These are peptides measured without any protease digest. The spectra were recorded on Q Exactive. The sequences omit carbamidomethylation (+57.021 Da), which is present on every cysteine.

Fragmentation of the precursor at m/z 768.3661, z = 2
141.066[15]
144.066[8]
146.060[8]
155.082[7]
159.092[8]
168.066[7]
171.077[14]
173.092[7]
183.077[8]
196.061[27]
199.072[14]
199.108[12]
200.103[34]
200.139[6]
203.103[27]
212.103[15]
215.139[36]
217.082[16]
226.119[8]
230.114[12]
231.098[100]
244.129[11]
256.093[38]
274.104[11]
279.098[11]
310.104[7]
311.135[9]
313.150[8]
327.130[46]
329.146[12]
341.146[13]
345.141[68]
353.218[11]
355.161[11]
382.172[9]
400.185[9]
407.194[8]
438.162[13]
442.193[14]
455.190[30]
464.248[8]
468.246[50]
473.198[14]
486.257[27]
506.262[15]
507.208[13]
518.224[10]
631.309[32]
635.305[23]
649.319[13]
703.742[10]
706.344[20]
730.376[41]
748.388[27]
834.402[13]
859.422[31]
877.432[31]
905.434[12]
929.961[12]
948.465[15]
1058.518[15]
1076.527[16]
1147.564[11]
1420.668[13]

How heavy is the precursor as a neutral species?
With 1.00728 as the proton mass, (m/z − 1.00728) × 2 = 1534.718 Da.

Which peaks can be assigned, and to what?
231.098  y2
486.257  b4
649.319  b5
748.388  b6
877.432  b7
948.465  b8
1076.527  b9
1147.564  b10
1420.668  b13
442.193  y5-H2O
353.218  b3-H2O
468.246  b4-H2O
631.309  b5-H2O
730.376  b6-H2O
859.422  b7-H2O
1058.518  b9-H2O
215.139  a2
199.072  int. TD-H2O
200.103  int. AQ
212.103  int. AGT-H2O
217.082  int. TD
230.114  int. AGT
244.129  int. KD
256.093  int. GTD-H2O
274.104  int. GTD
279.098  int. DY
311.135  int. EAQ-H2O
329.146  int. EAQ
345.141  int. AGTD
400.185  int. EAQA
407.194  int. KDY
506.262  int. KDYV
507.208  int. DYVE

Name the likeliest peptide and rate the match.
1) EIKDYVEAQAGTDP (very strong)